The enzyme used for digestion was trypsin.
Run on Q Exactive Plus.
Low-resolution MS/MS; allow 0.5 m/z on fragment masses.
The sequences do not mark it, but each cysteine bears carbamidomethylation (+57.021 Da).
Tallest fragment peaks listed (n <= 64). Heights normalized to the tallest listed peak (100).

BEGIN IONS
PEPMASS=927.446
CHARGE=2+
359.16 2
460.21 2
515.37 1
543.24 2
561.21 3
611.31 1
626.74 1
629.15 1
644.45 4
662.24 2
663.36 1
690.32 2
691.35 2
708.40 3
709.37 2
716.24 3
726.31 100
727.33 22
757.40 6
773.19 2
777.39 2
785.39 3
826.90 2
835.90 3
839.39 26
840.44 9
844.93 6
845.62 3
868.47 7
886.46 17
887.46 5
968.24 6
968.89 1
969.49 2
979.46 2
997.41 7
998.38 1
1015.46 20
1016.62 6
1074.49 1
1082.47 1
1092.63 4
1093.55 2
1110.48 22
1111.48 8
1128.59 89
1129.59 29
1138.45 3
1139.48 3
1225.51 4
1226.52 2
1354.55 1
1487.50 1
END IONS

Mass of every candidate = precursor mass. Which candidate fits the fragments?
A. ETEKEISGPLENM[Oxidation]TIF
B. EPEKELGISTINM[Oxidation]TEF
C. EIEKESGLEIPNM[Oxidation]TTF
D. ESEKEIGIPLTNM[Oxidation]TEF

Answer C: EIEKESGLEIPNM[Oxidation]TTF.

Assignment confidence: almost certain, 99%
Annotated peaks: 726.31 y6; 839.39 y7; 1138.45 y10; 716.24 b6; 886.46 b8; 1015.46 b9; 1128.59 b10; 844.93 b15²⁺; 708.40 y6-H2O; 868.47 b8-H2O; 997.41 b9-H2O; 1110.48 b10-H2O; 709.37 y6-H2O iso1; 727.33 y6 iso1; 840.44 y7 iso1; 887.46 b8 iso1; 1016.62 b9 iso1; 1129.59 b10 iso1; 1139.48 y10 iso1